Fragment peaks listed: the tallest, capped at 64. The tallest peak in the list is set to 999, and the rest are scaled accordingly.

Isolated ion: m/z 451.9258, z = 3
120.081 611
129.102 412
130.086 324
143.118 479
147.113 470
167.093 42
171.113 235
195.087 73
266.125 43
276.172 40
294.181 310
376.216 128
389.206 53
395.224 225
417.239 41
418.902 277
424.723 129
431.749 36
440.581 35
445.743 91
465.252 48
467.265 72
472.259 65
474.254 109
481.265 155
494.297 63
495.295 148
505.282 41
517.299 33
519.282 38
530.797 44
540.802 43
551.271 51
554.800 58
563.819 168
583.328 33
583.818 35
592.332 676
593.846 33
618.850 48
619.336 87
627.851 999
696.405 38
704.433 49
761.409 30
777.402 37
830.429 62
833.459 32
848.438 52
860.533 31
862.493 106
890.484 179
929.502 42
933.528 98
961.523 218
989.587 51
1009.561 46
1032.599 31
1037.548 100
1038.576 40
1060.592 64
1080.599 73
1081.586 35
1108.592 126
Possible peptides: {"VAGHERPISLFK": "99%"}
Modifications: none | Calculated mass: 1352.7565 Da | Mass error: -0.7 ppm | Cleavages seen: 10 of 11 | Measured neutral mass: 1352.756 Da | Order taken from the database: P7-I8
Fragment annotation: 120.081 F immonium, 129.102 y1-H2O+, 130.086 y1-NH3+, 143.118 a2+, 147.113 y1+, 167.093 internal GH-CO, 171.113 b2+, 195.087 internal GH, 266.125 internal AGH, 276.172 y2-H2O+, 294.181 y2+, 376.216 y9+++, 395.224 y10+++, 418.902 y11+++, 465.252 b9-H2O++, 474.254 b9++, 494.297 y4+, 495.295 y8++, 530.797 b10++, 563.819 y9++, 583.328 y10-H2O++, 583.818 y10-NH3++, 592.332 y10++, 618.850 y11-H2O++, 619.336 y11-NH3++, 627.851 y11++, 704.433 y6+, 860.533 y7+, 929.502 b9-H2O+, 1032.599 a10+, 1060.592 b10+

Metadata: Organism of origin: Dicentrarchus labrax. Recorded for this sample: material: blood serum. For digestion, trypsin was used. Data were collected on Orbitrap Exploris 480.